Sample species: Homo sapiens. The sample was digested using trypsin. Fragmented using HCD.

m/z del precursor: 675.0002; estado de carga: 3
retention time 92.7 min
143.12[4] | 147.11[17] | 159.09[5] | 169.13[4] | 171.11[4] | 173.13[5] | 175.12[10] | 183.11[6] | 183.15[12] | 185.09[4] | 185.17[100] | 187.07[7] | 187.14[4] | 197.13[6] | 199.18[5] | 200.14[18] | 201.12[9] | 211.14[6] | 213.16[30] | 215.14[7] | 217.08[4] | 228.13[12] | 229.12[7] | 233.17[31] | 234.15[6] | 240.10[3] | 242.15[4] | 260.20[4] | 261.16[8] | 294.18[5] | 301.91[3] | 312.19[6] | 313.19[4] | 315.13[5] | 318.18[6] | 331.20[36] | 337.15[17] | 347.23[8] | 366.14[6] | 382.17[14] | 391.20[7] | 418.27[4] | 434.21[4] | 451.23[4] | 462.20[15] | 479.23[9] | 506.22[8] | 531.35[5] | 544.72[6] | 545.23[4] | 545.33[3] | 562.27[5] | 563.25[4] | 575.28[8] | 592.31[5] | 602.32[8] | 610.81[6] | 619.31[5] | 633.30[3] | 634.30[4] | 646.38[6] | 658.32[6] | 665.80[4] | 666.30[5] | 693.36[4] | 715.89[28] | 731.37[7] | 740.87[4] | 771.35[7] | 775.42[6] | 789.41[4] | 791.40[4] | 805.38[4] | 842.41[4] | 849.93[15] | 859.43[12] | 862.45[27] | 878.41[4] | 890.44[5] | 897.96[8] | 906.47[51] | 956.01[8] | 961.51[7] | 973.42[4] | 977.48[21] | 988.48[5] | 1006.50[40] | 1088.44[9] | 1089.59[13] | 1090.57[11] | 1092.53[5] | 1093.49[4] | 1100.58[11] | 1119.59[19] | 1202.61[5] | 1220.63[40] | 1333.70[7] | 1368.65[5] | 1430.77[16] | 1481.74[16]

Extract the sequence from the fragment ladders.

For the precursor at m/z 675.0002 in charge state 3+, the neutral mass is 2021.979 Da.

y series | from C-terminus | start H2O + H+ (19.018):
y1 147.11: +128.09 = K
y2 260.20: +113.09 = L/I
y3 347.23: +87.03 = S
y4 418.27: +71.04 = A
y5 531.35: +113.08 = L/I
y6 646.38: +115.03 = D
y7 775.42: +129.04 = E
y8 862.45: +87.03 = S
y9 977.48: +115.03 = D
y10 1090.57: +113.09 = L/I
From the end of the y ladder to the whole peptide (MH+): 932.42 = a gap that this step does not resolve

Take a proton (1.007) as the start and read the b series from the N-terminus:
b2 228.13: +227.12 = possibly A + R, or L/I + N, or Q + V (order not shown)
b3 391.20: +163.07 = Y
b4 506.22: +115.02 = D
b5 619.31: +113.09 = L/I
b ion 805.38: +186.07 = possibly W, or A + D, or E + G (order not shown)

From b 805.38, y 1090.57 and the neutral mass: 128.04 = Q

So far the sequence reads [227.12 Da]YDL[186.07 Da]QLDSEDLASLK, with masses in place of the unread parts. Any L could be I.

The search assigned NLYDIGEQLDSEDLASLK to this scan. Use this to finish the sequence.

The gap of 227.12 is NL, calculated 227.127.
The gap of 186.07 is GE, calculated 186.064.
Calculated mass 2021.979 Da; observed 2021.979 Da.

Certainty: 99%
Peak assignments: 147.11 y1, 200.14 a2, 201.12 y4-NH3 2+, 228.13 b2, 260.20 y2, 347.23 y3, 391.20 b3, 418.27 y4, 506.22 b4, 531.35 y5, 619.31 b5, 646.38 y6, 658.32 b6-H2O, 775.42 y7, 805.38 b7, 862.45 y8, 977.48 y9, 1090.57 y10